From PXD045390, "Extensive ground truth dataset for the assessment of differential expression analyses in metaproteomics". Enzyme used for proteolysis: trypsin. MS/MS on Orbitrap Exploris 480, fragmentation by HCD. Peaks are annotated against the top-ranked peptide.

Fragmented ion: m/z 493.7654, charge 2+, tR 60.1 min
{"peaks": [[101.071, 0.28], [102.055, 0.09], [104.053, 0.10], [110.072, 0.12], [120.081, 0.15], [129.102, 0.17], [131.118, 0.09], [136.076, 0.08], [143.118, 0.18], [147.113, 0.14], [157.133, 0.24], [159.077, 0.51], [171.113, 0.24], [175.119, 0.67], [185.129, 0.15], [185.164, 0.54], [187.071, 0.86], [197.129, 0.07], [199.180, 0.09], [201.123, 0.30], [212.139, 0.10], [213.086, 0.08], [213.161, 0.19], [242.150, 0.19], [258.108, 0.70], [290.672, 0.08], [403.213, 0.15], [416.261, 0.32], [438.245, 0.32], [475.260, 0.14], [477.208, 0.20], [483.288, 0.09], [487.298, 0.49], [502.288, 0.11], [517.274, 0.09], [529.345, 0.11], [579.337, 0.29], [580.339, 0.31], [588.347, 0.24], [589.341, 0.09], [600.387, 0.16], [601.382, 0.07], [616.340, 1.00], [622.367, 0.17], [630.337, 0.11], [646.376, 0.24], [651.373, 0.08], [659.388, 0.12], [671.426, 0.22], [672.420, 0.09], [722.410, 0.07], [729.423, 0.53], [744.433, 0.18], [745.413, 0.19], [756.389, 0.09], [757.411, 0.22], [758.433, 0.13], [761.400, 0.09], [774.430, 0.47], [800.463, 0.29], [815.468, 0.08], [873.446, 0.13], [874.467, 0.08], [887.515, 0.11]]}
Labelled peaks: y1 = 175.119, y4 = 416.261, y5 = 487.298, y6 = 616.340, y7 = 729.423, y8 = 800.463, b2 = 187.071, b3 = 258.108, a2 = 159.077, internal GAI = 242.150, imm(E) = 102.055
Candidates:
1. DAALEAGAIR	secure
Molecular formula: C41H71N13O15; Calculated mass: 985.5193 Da; Backbone bonds with an ion: 6 of 9; Residues the ladder does not order: D1-A2, G7-I9